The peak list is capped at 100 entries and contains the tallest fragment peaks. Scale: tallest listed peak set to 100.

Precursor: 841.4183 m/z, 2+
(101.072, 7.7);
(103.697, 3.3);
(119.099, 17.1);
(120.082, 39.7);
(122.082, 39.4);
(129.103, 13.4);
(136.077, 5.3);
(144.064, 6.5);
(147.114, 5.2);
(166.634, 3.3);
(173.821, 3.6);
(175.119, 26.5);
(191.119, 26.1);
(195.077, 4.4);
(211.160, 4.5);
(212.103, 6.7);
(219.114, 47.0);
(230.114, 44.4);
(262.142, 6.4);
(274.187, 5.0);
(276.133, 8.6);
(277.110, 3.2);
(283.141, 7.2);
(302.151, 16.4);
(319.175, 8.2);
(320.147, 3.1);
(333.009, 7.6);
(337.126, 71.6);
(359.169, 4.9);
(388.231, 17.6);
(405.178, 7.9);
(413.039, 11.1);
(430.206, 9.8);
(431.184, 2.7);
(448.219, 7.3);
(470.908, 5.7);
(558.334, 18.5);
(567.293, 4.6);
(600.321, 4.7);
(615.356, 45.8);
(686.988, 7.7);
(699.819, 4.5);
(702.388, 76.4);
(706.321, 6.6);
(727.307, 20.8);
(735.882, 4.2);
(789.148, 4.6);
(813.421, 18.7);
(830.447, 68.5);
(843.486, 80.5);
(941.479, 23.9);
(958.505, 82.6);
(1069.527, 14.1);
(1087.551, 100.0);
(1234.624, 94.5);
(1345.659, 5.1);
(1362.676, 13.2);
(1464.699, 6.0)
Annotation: [(175.119, "y1 +R"), (274.187, "y2 +V"), (388.231, "y3 +N"), (558.334, "y5 +GL"), (615.356, "y6 +G"), (702.388, "y7 +S"), (830.447, "y8 +Q"), (958.505, "y9 +Q"), (1087.551, "y10 +E"), (1234.624, "y11 +F"), (1362.676, "y12 +Q"), (219.114, "b2 +FA"), (448.219, "b4 +TQ"), (813.421, "y8-NH3"), (941.479, "y9-NH3"), (1069.527, "y10-H2O"), (1345.659, "y12-NH3"), (302.151, "b3-H2O"), (430.206, "b4-H2O"), (706.321, "b6-H2O"), (191.119, "a2"), (212.103, "internal-TQ-H2O"), (230.114, "internal-TQ"), (276.133, "internal-QF"), (405.178, "internal-QFE"), (101.072, "imm(Q)"), (120.082, "imm(F)")]
First choice: FATQFEQQSGGLNVR, firm, 99%
Mods: none
Elemental formula: C73H112N22O24
Mass error: +0.0 ppm
Order taken from the database: F1-A2, G11-L12

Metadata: The biological source of the sample is Paramecium tetraurelia. Conditions of this sample: material: whole-cell extract; time: beginning of sexual cycle (meiosis); medium: WGP medium, then starved; extract: anti-FLAG immunoprecipitate. Proteins were proteolysed with trypsin. MS instrument: Q Exactive.